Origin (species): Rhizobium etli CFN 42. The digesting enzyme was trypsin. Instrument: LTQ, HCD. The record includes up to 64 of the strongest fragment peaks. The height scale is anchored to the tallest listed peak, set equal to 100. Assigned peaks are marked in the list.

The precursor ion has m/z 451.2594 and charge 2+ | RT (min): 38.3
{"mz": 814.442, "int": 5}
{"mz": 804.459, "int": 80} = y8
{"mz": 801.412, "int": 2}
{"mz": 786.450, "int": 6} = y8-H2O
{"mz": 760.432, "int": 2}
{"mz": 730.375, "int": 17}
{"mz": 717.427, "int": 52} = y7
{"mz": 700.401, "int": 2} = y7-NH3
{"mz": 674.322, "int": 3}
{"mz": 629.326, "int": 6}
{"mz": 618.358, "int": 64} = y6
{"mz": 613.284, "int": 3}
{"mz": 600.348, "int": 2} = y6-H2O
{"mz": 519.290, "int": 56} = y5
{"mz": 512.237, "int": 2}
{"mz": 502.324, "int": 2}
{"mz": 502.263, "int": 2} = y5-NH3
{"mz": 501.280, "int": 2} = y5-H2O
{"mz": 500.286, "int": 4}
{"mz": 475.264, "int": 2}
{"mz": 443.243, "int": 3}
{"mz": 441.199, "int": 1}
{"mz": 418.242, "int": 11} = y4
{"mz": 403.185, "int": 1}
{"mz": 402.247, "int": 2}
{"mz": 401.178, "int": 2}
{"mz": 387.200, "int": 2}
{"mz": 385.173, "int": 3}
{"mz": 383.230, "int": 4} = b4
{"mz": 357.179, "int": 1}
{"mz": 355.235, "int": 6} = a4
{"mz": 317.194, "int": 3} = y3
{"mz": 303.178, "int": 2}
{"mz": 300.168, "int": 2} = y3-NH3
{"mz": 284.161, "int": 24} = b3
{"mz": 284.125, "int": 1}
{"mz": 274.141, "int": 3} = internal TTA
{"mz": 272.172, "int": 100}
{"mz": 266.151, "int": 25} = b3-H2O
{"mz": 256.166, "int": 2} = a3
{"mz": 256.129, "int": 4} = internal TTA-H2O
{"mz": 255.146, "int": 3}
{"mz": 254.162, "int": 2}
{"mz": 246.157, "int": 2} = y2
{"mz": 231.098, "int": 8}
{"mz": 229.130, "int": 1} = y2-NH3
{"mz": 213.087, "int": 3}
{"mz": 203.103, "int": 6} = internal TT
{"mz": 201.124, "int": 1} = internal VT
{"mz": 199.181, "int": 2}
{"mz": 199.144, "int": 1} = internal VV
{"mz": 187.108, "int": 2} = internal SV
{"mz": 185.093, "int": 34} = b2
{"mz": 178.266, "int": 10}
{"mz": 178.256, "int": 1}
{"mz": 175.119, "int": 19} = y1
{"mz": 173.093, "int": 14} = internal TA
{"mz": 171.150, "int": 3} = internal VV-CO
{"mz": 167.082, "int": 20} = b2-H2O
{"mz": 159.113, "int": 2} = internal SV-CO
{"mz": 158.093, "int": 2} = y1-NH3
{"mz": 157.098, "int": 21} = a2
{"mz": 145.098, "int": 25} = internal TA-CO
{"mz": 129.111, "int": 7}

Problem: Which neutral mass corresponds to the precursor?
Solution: 900.504 Da, which is the difference m/z − 1.00728 multiplied by 2.

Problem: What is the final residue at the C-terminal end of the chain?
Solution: Arginine [R].

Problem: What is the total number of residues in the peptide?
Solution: 9 residues long.

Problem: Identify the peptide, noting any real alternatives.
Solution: PSVVTTAAR
Posterior probability: 0.99

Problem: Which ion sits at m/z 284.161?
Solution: m/z 284.161 = b3; the first 3 residues (PSV), charge 1+.

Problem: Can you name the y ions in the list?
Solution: y1, y2, y3, y4, y5, y6, y7 and y8.